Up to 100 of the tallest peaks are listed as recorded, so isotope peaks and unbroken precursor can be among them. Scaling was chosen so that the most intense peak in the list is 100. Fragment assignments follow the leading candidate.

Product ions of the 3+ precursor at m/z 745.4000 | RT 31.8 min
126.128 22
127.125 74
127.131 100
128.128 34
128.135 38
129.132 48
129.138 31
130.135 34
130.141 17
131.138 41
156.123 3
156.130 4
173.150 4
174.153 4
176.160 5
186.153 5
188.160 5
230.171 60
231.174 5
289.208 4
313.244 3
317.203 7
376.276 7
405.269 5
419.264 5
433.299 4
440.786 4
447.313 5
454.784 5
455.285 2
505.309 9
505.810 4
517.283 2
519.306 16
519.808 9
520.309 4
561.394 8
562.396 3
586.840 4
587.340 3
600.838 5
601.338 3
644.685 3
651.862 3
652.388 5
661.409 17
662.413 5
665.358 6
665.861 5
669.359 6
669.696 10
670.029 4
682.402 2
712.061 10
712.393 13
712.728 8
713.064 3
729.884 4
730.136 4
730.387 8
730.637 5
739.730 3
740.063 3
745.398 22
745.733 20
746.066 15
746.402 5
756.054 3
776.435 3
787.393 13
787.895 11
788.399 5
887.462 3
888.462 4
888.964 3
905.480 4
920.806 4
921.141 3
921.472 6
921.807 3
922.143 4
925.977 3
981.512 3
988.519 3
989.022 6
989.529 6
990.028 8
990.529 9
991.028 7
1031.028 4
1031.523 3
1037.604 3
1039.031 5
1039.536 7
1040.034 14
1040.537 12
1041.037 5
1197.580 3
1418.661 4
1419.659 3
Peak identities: 376.276 y1, 433.299 y2, 661.409 y3, 776.435 y4, 905.480 y5, 1197.580 y7, 317.203 b1, 419.264 b3++, 454.784 b4++, 1037.604 b5, 519.306 b5++, 600.838 b6++, 665.358 b7++, 729.884 b8++, 787.393 b9++, 887.462 y5-H2O, 289.208 a1, 739.730 precursor-NH3+++, 745.398 precursor+++, 230.171 tag ion, 126.128 reporter, 127.125 reporter, 127.131 reporter, 128.128 reporter, 128.135 reporter, 129.132 reporter, 129.138 reporter, 130.135 reporter, 130.141 reporter, 131.138 reporter, 231.174 tag ion 13C, 455.285 b4++ 13C, 519.808 b5++ 13C, 520.309 b5++ 13C2, 601.338 b6++ 13C, 662.413 y3 13C, 665.861 b7++ 13C, 740.063 precursor-NH3+++ 13C, 745.733 precursor+++ 13C, 746.066 precursor+++ 13C2, 746.402 precursor+++ 13C3, 787.895 b9++ 13C, 788.399 b9++ 13C2
Top candidate: (tmt)-SYK(tmt)AEYEEDK(succ)GK(tmt) [high]
Share of listed intensity explained: 71%; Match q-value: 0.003; Protein: Nebulin (Neb, A0A571BF58); Protein positions: 699-710; Residues whose order the peaks leave open: Y2-K3

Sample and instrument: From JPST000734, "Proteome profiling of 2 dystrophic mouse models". In terms of species, the sample is from Mus musculus. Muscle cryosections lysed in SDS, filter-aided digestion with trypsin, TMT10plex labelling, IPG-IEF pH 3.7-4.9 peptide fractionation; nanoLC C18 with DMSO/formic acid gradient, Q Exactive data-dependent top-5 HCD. The protease here was trypsin. MS/MS on Q Exactive, fragmentation by HCD.